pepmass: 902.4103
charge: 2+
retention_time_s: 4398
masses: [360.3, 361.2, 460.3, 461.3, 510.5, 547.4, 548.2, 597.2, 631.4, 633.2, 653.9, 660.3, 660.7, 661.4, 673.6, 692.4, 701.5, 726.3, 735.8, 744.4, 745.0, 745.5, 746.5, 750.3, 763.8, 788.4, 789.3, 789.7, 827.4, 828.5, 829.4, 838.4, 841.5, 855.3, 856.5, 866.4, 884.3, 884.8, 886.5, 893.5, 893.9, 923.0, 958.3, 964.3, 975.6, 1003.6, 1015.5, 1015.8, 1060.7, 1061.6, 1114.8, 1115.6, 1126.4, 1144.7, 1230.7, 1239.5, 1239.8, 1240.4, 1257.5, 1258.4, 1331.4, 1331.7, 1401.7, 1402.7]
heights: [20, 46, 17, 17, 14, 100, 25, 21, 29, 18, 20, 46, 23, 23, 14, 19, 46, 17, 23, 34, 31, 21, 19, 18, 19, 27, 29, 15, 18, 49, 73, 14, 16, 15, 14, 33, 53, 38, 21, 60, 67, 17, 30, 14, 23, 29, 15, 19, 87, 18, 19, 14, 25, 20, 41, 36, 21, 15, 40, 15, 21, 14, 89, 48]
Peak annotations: 361.2 -> y3, 547.4 -> y5, 660.3 -> y6, 789.3 -> y7, 1003.6 -> y9, 1060.7 -> y10, 1401.7 -> y13, 701.5 -> y13++, 745.0 -> y14++, 744.4 -> b7, 1015.5 -> b10, 1257.5 -> b12, 597.2 -> b6-H2O, 726.3 -> b7-H2O, 884.3 -> b9-H2O, 1126.4 -> b11-H2O, 893.9 -> parent-H2O++, 548.2 -> y5 isotope, 1061.6 -> y10 isotope, 1258.4 -> b12 isotope, 1402.7 -> y13 isotope
Likeliest peptide: GEESPDEGTLELGESVR (99%)
Molecular formula: C73H118N20O33 | Monoisotopic mass: 1802.8170 Da | Error: -6.1 ppm | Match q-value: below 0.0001 | From protein: ABC transporter domain-containing protein (AB1Y20_018823, A0AB34JPB3) | Taxon: Prymnesium parvum | Precursor neutral mass: 1802.806 Da | Residues the ladder does not order: G1-E3, P5-E7, T9-L10, G13-E14, S15-R17

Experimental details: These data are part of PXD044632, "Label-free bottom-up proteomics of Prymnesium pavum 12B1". The sample was taken from Prymnesium parvum. Recorded for this sample: strain: 12B1; material: lyophilized cell pellet; extract: tryptic peptides (urea/SDS lysate). Protease: trypsin. The fragmentation method was CID, and the measurements were made on Orbitrap Fusion. Fragment m/z values are accurate only to about 0.5.